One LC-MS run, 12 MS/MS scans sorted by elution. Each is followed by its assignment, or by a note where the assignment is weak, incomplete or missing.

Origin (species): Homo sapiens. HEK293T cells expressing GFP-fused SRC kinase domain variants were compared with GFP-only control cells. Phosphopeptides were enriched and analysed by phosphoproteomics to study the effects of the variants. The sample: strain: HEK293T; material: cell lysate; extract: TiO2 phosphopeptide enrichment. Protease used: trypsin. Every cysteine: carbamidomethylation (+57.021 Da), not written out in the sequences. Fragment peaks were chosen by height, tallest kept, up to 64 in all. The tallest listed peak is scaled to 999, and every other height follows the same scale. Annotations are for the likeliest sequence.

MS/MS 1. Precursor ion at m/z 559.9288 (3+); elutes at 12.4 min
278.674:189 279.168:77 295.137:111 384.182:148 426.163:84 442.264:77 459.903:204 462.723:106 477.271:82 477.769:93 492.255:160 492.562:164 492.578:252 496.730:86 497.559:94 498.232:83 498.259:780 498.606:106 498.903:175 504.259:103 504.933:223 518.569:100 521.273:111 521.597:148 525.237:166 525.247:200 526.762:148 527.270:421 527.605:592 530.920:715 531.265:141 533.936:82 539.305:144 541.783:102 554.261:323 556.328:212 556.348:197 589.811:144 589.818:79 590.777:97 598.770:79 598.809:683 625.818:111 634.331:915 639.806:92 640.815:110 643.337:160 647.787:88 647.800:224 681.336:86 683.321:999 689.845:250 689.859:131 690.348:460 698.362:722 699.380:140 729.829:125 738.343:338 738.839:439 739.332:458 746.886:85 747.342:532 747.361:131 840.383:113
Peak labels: y4 (556.328), y4(2+) (278.674), y9(2+) (590.777), y10(2+) (647.800), y11(2+) (683.321), y12(2+) (747.342), y13(3+) (530.920), b4 (384.182), b5 (498.232), y4-NH3 (539.305), y8-H3PO4(2+) (477.271), y9-H3PO4(2+) (541.783), y10-H3PO4(2+) (598.809), y11-H3PO4(2+) (634.331), y12-H3PO4(2+) (698.362), y12-H2O(2+) (738.343), y12-NH3(2+) (738.839), y13-H3PO4(2+) (746.886), b3-H2O (295.137), parent-H3PO4(3+) (527.270), parent-NH3(3+) (554.261), y8-H3PO4(2+)+i (477.769), parent-H3PO4(3+)+i (527.605)
Best candidate: SPQANEQS(+79.97)VTPQRR (low) / SPQANEQSVT(+79.97)PQRR (low)
The doubt is over which residue is modified.
Protein: Serine/arginine repetitive matrix protein 2 (SRRM2, Q9UQ35)

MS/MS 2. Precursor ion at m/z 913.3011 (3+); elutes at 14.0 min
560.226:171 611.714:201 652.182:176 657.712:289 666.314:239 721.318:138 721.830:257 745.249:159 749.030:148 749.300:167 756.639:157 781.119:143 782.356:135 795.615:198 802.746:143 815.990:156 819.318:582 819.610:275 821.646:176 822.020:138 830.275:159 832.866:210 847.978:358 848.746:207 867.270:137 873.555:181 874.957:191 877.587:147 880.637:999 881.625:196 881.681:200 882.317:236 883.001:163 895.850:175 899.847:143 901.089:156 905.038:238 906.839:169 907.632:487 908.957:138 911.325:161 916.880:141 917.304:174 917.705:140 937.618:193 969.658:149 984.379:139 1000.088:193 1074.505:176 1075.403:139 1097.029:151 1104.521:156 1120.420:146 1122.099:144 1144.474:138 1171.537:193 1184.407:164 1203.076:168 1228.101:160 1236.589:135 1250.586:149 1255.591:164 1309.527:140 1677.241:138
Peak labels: y6 (666.314), b13(2+) (802.746), b14(2+) (867.270), parent-H3PO4(3+) (880.637), parent-NH3(3+) (907.632)
Best candidate: WKAEGHSDDES(+79.97)DS(+79.97)EGS(+79.97)DSESTSR (very low) / WKAEGHS(+79.97)DDESDS(+79.97)EGS(+79.97)DSESTSR (very low) / WKAEGHS(+79.97)DDES(+79.97)DSEGS(+79.97)DSESTSR (very low)
The doubt is over which residue is modified.

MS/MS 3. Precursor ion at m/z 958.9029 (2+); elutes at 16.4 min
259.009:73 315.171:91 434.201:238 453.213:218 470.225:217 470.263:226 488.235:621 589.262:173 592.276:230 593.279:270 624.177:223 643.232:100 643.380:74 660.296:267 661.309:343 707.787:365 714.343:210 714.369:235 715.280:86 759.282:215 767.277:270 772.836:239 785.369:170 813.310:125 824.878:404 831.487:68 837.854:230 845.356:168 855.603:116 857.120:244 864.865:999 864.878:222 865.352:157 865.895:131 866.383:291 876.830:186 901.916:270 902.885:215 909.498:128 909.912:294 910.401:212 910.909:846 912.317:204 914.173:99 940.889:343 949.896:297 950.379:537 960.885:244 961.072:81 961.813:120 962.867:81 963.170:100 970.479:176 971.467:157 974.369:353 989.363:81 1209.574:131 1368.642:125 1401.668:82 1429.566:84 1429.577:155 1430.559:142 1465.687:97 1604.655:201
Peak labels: y5 (592.276), y6 (759.282), y8 (974.369), y13 (1429.566), y13(2+) (715.280), y16(2+) (864.865), b5 (488.235), b7 (714.343), b8 (785.369), y6-H3PO4 (661.309), b5-H2O (470.225), parent-H3PO4(2+) (909.912), parent-H2O(2+) (949.896), parent-NH3(2+) (950.379), y13+i (1430.559)
Best candidate: TSPTTPEASATNS(+79.97)PCTSK (medium)

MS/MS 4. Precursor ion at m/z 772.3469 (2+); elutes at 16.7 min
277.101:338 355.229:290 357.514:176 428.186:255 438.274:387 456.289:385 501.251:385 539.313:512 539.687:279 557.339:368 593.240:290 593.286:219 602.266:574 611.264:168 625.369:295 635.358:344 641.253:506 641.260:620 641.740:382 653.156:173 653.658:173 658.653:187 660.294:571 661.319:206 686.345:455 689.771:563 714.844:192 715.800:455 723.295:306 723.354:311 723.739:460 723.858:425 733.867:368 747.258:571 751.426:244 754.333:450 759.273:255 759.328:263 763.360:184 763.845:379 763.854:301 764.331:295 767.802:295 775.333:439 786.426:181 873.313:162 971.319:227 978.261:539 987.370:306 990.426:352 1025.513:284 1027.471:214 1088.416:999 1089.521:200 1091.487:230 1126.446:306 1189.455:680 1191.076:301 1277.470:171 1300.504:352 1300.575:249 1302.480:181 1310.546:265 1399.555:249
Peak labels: y6 (759.273), y7 (873.313), y8 (987.370), y9 (1088.416), y10 (1189.455), y12(2+) (715.800), b3 (355.229), b4 (456.289), b5 (557.339), b11 (1310.546), y7-H3PO4 (775.333), y9-H3PO4 (990.426), y10-H3PO4 (1091.487), y11-NH3 (1300.504), b4-H2O (438.274), b5-H2O (539.313), parent-H3PO4(2+) (723.354), parent-NH3(2+) (763.845), parent-H3PO4(2+)+i (723.858)
Best candidate: LLQTTNNS(+79.97)PM(+15.99)NSK (fairly high) / LLQTTNNSPM(+15.99)NS(+79.97)K (very low)
The doubt is over which residue is modified.
Mods: phosphorylation on S8 and oxidation on M10
Precursor error: +2.8 ppm
Protein: GTP-binding protein 1 (GTPBP1, O00178)
Order taken from the database: L2-Q3, S8-N11, S12-K13

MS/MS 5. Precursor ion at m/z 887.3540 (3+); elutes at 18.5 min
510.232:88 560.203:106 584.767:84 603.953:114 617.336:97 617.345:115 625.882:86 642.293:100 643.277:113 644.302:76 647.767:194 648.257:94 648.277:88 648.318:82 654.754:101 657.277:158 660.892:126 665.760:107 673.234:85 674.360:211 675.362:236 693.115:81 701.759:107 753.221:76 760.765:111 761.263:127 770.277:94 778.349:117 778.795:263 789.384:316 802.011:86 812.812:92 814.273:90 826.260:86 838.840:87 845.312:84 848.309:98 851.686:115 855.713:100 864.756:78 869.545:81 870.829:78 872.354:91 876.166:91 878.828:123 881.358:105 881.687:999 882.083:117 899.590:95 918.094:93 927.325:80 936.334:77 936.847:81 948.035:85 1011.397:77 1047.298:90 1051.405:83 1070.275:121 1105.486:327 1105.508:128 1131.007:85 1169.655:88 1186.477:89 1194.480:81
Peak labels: y5 (617.336), y6 (674.360), y7 (789.384), y14(2+) (838.840), y20(2+) (1194.480), b15(2+) (878.828), b16(2+) (936.334), y11-H2O(2+) (665.760), b12-H2O(2+) (647.767), b12-NH3(2+) (648.257), b14-H2O(2+) (812.812), b16-H2O(2+) (927.325), parent-H2O(3+) (881.358), parent-NH3(3+) (881.687)
Best candidate: NASEDNHSENTLYS(+79.97)NDN(+0.98)GSNLQR (low)

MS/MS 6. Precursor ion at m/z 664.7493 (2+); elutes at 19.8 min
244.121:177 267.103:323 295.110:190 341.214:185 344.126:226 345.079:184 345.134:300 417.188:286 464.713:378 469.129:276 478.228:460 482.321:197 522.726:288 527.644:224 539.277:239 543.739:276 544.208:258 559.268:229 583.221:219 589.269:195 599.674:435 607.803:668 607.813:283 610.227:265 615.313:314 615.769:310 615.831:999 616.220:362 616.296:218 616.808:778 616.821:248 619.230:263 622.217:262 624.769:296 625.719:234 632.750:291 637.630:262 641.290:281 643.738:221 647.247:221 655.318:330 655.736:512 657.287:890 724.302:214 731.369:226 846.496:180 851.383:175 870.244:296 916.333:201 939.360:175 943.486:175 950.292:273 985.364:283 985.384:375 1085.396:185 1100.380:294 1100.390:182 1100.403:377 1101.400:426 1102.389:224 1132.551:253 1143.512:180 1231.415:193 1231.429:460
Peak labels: y4 (478.228), y5 (641.290), y7 (985.364), y8 (1100.390), y9 (1231.429), y9(2+) (616.220), b3 (344.126), parent-H2O(2+) (655.736)
Best candidate: PMDTY(+79.97)YDSTR (low) / PMDT(+79.97)YYDSTR (very low)
The doubt is over which residue is modified.

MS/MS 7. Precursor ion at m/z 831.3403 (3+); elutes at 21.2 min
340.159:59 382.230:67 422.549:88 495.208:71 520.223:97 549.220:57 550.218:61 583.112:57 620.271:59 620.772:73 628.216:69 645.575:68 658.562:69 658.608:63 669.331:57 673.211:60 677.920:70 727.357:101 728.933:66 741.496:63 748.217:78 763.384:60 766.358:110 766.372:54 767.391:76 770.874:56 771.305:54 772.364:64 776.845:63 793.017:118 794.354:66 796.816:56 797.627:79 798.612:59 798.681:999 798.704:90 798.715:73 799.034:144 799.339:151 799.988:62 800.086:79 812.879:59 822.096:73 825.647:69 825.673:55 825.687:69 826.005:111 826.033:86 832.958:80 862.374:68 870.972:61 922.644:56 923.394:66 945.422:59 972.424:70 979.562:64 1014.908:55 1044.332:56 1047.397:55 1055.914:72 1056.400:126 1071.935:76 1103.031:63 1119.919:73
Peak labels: y5 (673.211), y8(2+) (520.223), y10(2+) (620.271), y18(2+) (1055.914), y19(2+) (1119.919), b4 (549.220), y13-H3PO4(2+) (727.357), y17-H3PO4(2+) (923.394), y18-NH3(2+) (1047.397), b14-NH3(2+) (796.816), b15-H3PO4(2+) (812.879), parent-H3PO4(3+) (798.681), parent-NH3(3+) (825.673), internal-PSQAER (669.331), y10(2+)+i (620.772), parent-NH3(3+)+i (826.005)
Best candidate: RPQS(+79.97)PGAS(+79.97)PSQAERLPSDS(+79.97)ER (very low) / RPQS(+79.97)PGAS(+79.97)PSQAERLPS(+79.97)DSER (very low) / RPQS(+79.97)PGASPS(+79.97)QAERLPSDS(+79.97)ER (very low) / RPQS(+79.97)PGASPS(+79.97)QAERLPS(+79.97)DSER (very low)
The doubt is over which residue is modified.

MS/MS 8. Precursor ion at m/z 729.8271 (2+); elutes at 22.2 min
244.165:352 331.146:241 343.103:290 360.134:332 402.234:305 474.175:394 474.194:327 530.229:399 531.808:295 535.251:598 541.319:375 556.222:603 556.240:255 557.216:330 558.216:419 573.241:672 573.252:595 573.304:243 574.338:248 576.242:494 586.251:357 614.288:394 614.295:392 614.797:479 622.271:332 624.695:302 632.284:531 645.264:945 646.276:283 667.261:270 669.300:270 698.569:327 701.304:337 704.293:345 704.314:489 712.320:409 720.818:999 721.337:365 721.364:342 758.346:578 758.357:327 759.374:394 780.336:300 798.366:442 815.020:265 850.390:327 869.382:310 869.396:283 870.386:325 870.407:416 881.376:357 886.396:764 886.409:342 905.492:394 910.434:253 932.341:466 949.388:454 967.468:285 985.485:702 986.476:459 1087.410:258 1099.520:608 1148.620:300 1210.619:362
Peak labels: y2 (244.165), y4 (402.234), y5 (645.264), y6 (758.346), y7 (886.409), y8 (985.485), y9 (1099.520), y10(2+) (614.295), b3 (360.134), b4 (474.175), b5 (573.241), b6 (701.304), y7-NH3 (869.382), y8-H2O (967.468), b3-NH3 (343.103), b5-NH3 (556.222), parent-H2O(2+) (720.818), y10(2+)+i (614.797), y7-NH3+i (870.386)
Best candidate: CAQNVQLY(+79.97)GTPK (high)
Mods: phosphorylation on Y8
Precursor error: +1.5 ppm
Protein: Protein FAM76A (FAM76A, Q8TAV0)
Order taken from the database: C1-A2, G9-T10, P11-K12

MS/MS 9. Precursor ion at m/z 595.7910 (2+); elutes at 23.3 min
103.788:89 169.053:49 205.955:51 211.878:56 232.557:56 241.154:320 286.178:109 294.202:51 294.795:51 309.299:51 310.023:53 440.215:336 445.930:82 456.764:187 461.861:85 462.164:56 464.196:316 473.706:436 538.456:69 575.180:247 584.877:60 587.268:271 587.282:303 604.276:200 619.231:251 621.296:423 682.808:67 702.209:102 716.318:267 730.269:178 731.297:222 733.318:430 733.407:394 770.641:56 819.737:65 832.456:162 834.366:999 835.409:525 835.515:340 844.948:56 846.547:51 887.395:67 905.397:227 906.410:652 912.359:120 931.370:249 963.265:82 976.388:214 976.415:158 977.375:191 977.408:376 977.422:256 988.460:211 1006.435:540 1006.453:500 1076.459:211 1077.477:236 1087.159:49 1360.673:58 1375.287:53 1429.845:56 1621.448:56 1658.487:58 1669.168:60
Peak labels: y4 (604.276), y5 (733.318), y6 (834.366), y7 (905.397), y8 (1006.453), y9 (1077.477), b3 (286.178), b8 (931.370), y7-H2O (887.395), parent-NH3(2+) (587.282)
Best candidate: LATATETY(+79.97)IK (high)
Mods: phosphorylation on Y8
Precursor error: +3.6 ppm
Protein: Unconventional myosin-Va (MYO5A, Q9Y4I1)
Order taken from the database: T7-Y8, I9-K10

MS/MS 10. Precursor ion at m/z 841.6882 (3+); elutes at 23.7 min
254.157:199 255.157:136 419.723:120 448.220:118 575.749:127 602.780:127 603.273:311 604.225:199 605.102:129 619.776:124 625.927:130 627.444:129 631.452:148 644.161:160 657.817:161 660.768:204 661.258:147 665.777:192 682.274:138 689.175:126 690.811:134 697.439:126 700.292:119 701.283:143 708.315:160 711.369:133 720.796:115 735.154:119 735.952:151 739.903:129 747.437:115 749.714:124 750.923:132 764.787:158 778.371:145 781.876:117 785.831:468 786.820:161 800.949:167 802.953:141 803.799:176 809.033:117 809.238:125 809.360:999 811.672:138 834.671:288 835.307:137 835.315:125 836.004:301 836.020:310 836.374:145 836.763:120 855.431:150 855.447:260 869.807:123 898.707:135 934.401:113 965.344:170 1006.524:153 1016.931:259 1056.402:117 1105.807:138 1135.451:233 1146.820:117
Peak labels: no assignments
Best candidate: none found

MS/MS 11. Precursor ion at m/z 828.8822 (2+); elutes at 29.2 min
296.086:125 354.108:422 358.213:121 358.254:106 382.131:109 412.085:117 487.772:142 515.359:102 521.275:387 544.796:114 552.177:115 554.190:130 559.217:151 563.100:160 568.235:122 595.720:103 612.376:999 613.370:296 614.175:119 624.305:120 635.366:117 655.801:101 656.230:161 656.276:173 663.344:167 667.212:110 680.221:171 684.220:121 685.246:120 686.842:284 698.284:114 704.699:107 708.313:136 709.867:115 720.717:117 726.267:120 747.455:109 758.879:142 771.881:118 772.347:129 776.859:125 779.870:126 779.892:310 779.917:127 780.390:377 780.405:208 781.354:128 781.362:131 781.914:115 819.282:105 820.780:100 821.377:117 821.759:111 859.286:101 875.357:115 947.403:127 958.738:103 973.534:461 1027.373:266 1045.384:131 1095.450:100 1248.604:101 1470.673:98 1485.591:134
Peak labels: y6 (612.376), y9 (973.534), y13 (1470.673), b6 (684.220), b9 (1045.384), y13-H3PO4(2+) (686.842), y14-NH3(2+) (776.859), b5-H2O (552.177), b9-H3PO4 (947.403), b9-H2O (1027.373), a6 (656.230), parent-H3PO4(2+) (779.892), internal-VSS(+79.97) (354.108), parent-H3PO4(2+)+i (780.390)
Best candidate: SVSS(+79.97)ENPTYPSAPLK (very low) / SVS(+79.97)SENPTYPSAPLK (very low)
The doubt is over which residue is modified.

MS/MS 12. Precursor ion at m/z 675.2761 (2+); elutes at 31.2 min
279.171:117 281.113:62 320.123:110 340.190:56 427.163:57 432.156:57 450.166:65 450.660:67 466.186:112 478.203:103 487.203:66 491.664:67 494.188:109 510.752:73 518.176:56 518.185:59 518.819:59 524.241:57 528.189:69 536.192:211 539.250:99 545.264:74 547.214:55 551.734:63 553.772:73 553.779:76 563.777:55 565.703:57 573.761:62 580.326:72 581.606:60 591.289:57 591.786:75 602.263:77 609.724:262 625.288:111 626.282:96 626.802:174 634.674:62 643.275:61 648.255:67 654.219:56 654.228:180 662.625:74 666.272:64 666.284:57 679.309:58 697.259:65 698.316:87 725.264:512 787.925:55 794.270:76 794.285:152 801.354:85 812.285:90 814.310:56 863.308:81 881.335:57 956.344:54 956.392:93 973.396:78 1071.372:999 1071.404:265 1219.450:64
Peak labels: y2 (279.171), y6 (625.288), b5 (654.228), b6 (725.264), b7 (812.285), b8(2+) (450.166), b9 (956.344), b10 (1071.372), b10(2+) (536.192), b11(2+) (609.724), b7-H2O (794.285), b8-H3PO4 (801.354), b10-H3PO4 (973.396), b10-H3PO4(2+) (487.203), parent-H3PO4(2+) (626.282), parent-H2O(2+) (666.272), internal-GDF (320.123)
Best candidate: RNS(+79.97)SEASSGDFL (low) / RNSS(+79.97)EASSGDFL (low)
The doubt is over which residue is modified.
Protein: Jupiter microtubule associated homolog 1 (JPT1, Q9UK76)